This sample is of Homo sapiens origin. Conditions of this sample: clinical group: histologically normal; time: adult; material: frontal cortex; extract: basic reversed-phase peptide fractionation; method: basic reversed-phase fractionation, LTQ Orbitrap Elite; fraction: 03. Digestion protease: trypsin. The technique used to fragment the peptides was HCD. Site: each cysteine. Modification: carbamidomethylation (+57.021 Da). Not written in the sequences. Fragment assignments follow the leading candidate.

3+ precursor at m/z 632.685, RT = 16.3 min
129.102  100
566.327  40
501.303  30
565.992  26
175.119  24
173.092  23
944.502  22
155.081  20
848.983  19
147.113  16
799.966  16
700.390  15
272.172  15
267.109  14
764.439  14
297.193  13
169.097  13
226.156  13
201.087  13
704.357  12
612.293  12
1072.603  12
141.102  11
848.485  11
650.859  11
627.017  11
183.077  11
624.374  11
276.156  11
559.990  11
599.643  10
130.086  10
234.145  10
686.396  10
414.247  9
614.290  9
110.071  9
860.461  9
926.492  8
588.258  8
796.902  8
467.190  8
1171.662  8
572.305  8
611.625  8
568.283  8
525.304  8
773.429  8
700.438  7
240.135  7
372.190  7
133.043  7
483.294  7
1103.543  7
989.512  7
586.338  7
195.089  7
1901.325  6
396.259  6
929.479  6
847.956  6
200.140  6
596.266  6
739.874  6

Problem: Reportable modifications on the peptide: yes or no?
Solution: No modifications to list.

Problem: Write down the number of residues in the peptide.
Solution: Its length is 17 residues.

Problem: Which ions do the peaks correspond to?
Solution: [(129.102, "y1-H2O"), (130.086, "y1-NH3"), (147.113, "y1"), (173.092, "a2"), (183.077, "b2-H2O"), (201.087, "b2"), (240.135, "b5-H2O++"), (276.156, "y2"), (297.193, "internal PAK"), (396.259, "internal PAKV"), (483.294, "y4-H2O"), (501.303, "y4"), (525.304, "internal PAKVE"), (565.992, "y15+++"), (566.327, "y15+++ 13C"), (586.338, "y10++"), (624.374, "internal PAKVEV"), (627.017, "p-NH3+++"), (650.859, "y11++"), (700.390, "y12++"), (700.438, "y6"), (764.439, "y13++"), (799.966, "y14++"), (848.485, "y15++"), (848.983, "y15++ 13C"), (926.492, "y8-H2O"), (944.502, "y8"), (1072.603, "y9"), (1171.662, "y10")]

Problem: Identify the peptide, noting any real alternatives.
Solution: EAPAKVEVKEDAKPKEK
Posterior probability: 0.99